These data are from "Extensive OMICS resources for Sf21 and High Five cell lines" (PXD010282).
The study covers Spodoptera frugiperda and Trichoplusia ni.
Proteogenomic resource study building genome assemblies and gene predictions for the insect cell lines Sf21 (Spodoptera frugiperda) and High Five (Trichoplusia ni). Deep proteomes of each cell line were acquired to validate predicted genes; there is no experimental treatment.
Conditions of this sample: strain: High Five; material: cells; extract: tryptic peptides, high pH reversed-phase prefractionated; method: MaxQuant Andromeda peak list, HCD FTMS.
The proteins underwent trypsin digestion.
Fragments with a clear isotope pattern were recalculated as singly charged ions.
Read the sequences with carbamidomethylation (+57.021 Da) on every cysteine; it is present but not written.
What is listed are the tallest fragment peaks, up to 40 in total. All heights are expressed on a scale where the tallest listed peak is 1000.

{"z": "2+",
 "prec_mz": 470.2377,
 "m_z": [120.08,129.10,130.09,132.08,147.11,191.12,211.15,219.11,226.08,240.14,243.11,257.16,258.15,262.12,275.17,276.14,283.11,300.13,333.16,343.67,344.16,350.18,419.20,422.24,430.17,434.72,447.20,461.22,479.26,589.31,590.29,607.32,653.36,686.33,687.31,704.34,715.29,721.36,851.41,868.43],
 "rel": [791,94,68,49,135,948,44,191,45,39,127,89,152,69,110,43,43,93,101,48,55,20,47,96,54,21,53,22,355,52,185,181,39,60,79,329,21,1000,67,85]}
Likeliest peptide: AFNQGFQK (confidence 99%)
Mods: none | Intensity explained: 89% | Measured neutral mass: 938.461 Da
Peaks accounted for: 120.08 imm. F, 129.10 y1-H2O, 130.09 y1-NH3, 147.11 y1, 191.12 a2, 219.11 b2, 240.14 y4²⁺, 243.11 internal NQ, 257.16 y2-H2O, 258.15 y2-NH3, 262.12 internal FN, 275.17 y2, 276.14 internal FQ, 300.13 internal NQG, 333.16 b3, 422.24 y3, 434.72 y7²⁺, 447.20 internal FNQG, 461.22 b4, 479.26 y4, 590.29 y5-NH3, 607.32 y5, 704.34 y6-NH3, 721.36 y6, 851.41 y7-NH3, 868.43 y7